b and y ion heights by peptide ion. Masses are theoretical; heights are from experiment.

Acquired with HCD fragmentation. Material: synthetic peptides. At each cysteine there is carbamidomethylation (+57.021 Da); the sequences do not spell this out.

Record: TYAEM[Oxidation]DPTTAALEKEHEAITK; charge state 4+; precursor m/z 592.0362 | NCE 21
147.113	1	y1
248.160	1	y2
265.118	33	b2
336.155	6	b3
447.245	2	y12³⁺
465.198	1	b4
478.264	1	y8²⁺
480.928	6	y13³⁺
514.611	1	y14³⁺
542.785	2	y9²⁺
546.961	8	y15³⁺
599.327	7	y10²⁺
612.233	1	b5
634.316	9	y17³⁺
634.846	14	y11²⁺
670.364	13	y12²⁺
677.330	12	y18³⁺
701.009	100	y19³⁺
720.888	21	y13²⁺
727.260	4	b6
740.344	1	b20³⁺
755.363	4	y20³⁺
771.412	5	y14²⁺
819.938	11	y15²⁺
877.452	7	y16²⁺
925.361	2	b8
950.970	7	y17²⁺
1015.491	1	y18²⁺

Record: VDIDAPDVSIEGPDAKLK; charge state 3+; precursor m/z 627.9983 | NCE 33
147.113	16	y1
215.103	64	b2
260.197	14	y2
336.208	5	y6²⁺
364.719	4	y7²⁺
388.292	12	y3
459.329	29	y4
514.251	12	b5
578.832	5	y11²⁺
611.304	3	b6
636.346	4	y12²⁺
671.409	27	y6
684.872	100	y13²⁺
720.391	29	y14²⁺
726.330	6	b7
728.430	90	y7
777.904	19	y15²⁺
857.473	77	y8
912.431	4	b9
970.557	33	y9
1057.589	85	y10
1156.657	15	y11
1271.684	12	y12
1368.737	28	y13

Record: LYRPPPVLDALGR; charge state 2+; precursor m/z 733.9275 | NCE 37
175.119	21	y1
232.140	4	y2
277.155	10	b2
345.224	3	y3
362.711	6	b6²⁺
412.245	4	b7²⁺
416.262	80	y4
420.751	5	y8²⁺
433.256	67	b3
468.787	2	b8²⁺
469.277	25	y9²⁺
517.803	17	y10²⁺
526.300	7	b9²⁺
530.309	3	b4
531.289	6	y5
561.819	3	b10²⁺
595.854	5	y11²⁺
644.373	5	y6
677.385	2	y12²⁺
724.414	1	b6
743.441	2	y7
823.482	11	b7
840.494	20	y8
936.567	3	b8
937.547	22	y9
1034.599	100	y10
1051.594	38	b9
1122.631	8	b10
1235.715	2	b11
1292.736	4	b12

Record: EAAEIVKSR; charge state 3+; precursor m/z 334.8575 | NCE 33
175.119	68	y1
195.627	3	y3²⁺
201.087	38	b2
245.161	10	y4²⁺
262.151	40	y2
272.124	9	b3
301.703	13	y5²⁺
366.224	10	y6²⁺
390.246	89	y3
401.743	28	y7²⁺
489.314	100	y4
602.398	50	y5
731.441	12	y6

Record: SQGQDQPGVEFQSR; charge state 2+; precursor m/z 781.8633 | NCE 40
175.119	19	y1
216.098	39	b2
262.151	10	y2
273.119	11	b3
390.210	7	y3
401.178	4	b4
460.235	2	y8²⁺
516.205	4	b5
537.278	27	y4
666.321	18	y5
765.389	5	y6
822.410	17	y7
919.463	100	y8
1047.522	14	y9
1162.549	10	y10
1290.607	2	y11
1347.629	8	y12

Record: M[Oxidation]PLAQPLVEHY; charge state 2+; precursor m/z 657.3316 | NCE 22
182.081	6	y1
245.095	27	b2
319.140	25	y2
358.180	41	b3
379.198	3	y6²⁺
429.217	29	b4
443.227	1	y7²⁺
448.183	10	y3
535.287	7	y9²⁺
547.251	8	y4
557.275	36	b5
566.795	40	b10²⁺
583.814	19	y10²⁺
654.328	1	b6
660.335	2	y5
757.388	100	y6
767.412	5	b7
866.480	8	b8
885.446	24	y7
956.484	57	y8
995.523	15	b9
1069.568	20	y9
1166.620	9	y10

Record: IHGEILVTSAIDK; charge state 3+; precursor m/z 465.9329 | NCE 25
147.113	27	y1
251.150	8	b2
262.140	12	y2
317.674	14	y6²⁺
332.195	11	b6²⁺
367.208	7	y7²⁺
375.224	11	y3
432.253	7	b8²⁺
437.214	7	b4
446.261	18	y4
533.293	30	y5
550.298	55	b5
634.341	100	y6
663.382	88	b6
733.409	27	y7
762.451	18	b7

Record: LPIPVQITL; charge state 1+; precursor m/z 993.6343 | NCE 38
132.102	2	y1
211.144	100	b2
233.150	18	y2
324.228	21	b3
346.234	2	y3
421.281	18	b4
474.292	5	y4
520.349	6	b5
648.408	13	b6
670.413	8	y6
761.492	2	b7

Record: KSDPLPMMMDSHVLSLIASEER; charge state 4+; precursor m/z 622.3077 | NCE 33
175.119	8	y1
216.134	1	b2
260.622	3	y4²⁺
296.140	5	y5²⁺
304.162	17	y2
319.679	7	b6²⁺
331.161	14	b3
352.682	5	y6²⁺
385.199	2	b7²⁺
428.214	6	b4
433.204	10	y3
520.236	56	y4
541.298	33	b5
591.273	100	y5
670.862	2	y12²⁺
685.799	14	b12²⁺
704.357	21	y6
728.376	2	y13²⁺
735.333	22	b13²⁺
769.391	11	b7
791.875	15	b14²⁺
793.896	5	y14²⁺
817.441	4	y7
835.391	24	b15²⁺
859.416	9	y15²⁺
891.933	11	b16²⁺
900.432	3	b8
904.473	10	y8
924.936	3	y16²⁺
948.475	3	b17²⁺
973.463	4	y17²⁺
1017.557	11	y9
1116.626	2	y10